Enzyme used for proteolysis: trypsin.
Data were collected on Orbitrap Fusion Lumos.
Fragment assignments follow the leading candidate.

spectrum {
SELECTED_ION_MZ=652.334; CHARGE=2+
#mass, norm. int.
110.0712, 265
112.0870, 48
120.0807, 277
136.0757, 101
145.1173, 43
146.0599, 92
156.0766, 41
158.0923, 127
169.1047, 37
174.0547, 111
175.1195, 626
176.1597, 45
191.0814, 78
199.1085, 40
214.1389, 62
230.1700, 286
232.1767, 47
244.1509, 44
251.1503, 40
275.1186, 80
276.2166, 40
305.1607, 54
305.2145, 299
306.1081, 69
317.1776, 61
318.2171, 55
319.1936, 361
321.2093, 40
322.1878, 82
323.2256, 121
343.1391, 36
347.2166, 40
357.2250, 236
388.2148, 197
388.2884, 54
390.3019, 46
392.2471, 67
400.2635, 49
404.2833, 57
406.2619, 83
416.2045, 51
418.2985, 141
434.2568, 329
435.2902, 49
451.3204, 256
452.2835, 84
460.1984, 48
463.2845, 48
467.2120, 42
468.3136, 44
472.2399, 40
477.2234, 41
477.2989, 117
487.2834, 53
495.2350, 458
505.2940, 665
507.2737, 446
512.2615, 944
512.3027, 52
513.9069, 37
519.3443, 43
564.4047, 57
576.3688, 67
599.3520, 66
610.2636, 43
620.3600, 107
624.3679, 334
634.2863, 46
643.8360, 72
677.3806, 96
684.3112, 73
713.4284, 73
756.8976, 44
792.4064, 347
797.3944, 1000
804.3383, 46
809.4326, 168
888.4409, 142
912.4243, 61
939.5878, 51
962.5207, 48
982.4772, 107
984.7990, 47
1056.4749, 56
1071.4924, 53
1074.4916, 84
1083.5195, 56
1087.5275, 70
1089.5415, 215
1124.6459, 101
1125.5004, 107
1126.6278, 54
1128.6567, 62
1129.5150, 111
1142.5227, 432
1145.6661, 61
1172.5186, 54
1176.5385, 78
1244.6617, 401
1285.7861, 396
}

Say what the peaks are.
112.0870 [Imm-R-NH3]; 120.0807 [Imm-F]; 158.0923 [y1-NH3]; 175.1195 [y1]; 305.1607 [y2-NH3]; 305.2145 [intact tag]; 322.1878 [y2]; 392.2471 [b1]; 495.2350 [y3-NH3]; 507.2737 [b2]; 512.2615 [y3]; 610.2636 [y4-NH3]; 620.3600 [b3]; 677.3806 [b4]; 684.3112 [y5]; 792.4064 [b5]; 797.3944 [y6]; 912.4243 [y7]; 982.4772 [b6]

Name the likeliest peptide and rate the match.
[TMTpro]-SDIGDW[Trp->Kynurenin]FR (probable, 90%)